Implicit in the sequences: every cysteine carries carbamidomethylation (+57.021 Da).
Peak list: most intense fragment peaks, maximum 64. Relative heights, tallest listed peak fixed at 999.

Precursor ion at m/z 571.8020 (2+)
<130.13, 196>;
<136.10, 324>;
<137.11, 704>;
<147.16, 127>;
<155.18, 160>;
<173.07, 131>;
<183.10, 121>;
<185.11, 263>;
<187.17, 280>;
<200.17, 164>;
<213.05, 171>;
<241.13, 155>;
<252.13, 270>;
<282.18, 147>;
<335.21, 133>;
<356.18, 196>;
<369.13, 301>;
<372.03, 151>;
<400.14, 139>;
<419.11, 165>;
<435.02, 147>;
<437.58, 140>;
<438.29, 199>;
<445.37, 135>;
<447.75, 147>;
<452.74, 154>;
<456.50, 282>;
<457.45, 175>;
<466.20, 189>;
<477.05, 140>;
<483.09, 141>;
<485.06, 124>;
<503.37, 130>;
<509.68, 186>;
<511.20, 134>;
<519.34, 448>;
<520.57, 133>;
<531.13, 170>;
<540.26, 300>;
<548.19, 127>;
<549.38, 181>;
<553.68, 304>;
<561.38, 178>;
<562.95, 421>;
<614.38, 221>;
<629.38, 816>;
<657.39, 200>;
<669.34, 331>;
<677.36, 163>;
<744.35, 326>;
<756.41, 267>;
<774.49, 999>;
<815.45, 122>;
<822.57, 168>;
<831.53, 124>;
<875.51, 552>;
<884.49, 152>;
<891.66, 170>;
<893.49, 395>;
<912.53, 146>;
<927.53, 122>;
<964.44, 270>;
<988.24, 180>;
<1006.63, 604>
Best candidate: K(+8)MTPSYEIR(+10) - secure
PTMs: a heavy SILAC label on K1 and a heavy SILAC label on R9
Formula: C37[13C]12H81N7[15N]6O15S
Error: -2.3 ppm
Matched intensity: 28%
Cleavages seen: 5 of 8
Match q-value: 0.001
Organism: Homo sapiens
Order not shown by the fragments: S5-I8
Peak identities: 136.10 [Y immonium] | 185.11 [y1] | 369.13 [b3] | 438.29 [y7^2+ or a4] | 466.20 [b4] | 562.95 [p-H2O^2+] | 677.36 [y5] | 756.41 [y6-H2O] | 774.49 [y6] | 875.51 [y7] | 1006.63 [y8]

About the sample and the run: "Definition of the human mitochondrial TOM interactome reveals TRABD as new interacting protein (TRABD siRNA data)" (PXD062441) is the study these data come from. The origin of the sample is Homo sapiens. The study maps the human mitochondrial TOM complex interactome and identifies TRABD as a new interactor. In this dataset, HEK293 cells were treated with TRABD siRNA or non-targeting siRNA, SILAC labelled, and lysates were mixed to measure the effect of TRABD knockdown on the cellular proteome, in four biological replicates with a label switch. Sample details: strain: HEK293 Flp-In T-REx; material: whole cell lysate; medium: SILAC DMEM high glucose with 10% dialyzed FBS; time: 72 h after siRNA transfection; silac mix: TRABD siRNA versus non-targeting siRNA. The proteins were cleaved with trypsin. Note that the data were acquired on Orbitrap Ascend with HCD fragmentation. The fragment scans are low resolution (about ±0.5 m/z).